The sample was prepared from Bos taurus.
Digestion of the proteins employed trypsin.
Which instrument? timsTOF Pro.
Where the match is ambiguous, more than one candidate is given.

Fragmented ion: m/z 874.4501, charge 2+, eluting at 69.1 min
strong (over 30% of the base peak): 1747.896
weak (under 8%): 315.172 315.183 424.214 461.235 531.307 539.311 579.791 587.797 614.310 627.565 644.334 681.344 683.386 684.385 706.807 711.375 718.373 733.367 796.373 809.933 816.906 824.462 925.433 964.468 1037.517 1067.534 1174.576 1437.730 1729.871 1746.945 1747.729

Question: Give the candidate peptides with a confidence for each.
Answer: ALEFLHLQDGSINYK, probability 0.99

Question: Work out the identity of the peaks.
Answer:
ion	m/z
y3 +NYK	424.214
y6 +GSI	681.344
y7 +D	796.373
y9 +LQ	1037.517
y10 +H	1174.576
y10²⁺	587.797
y11²⁺ +L	644.334
b4	461.235
b6 +LH	711.375
b7 +L	824.462
b9 +QD	1067.534
a6	683.386
precursor	1747.896

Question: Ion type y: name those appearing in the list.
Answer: y3, y6, y7, y9, y10 and y11.

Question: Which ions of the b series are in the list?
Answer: b4, b6, b7 and b9.

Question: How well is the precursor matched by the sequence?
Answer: Error in ppm: -4.8 (calculated m/z 874.4543).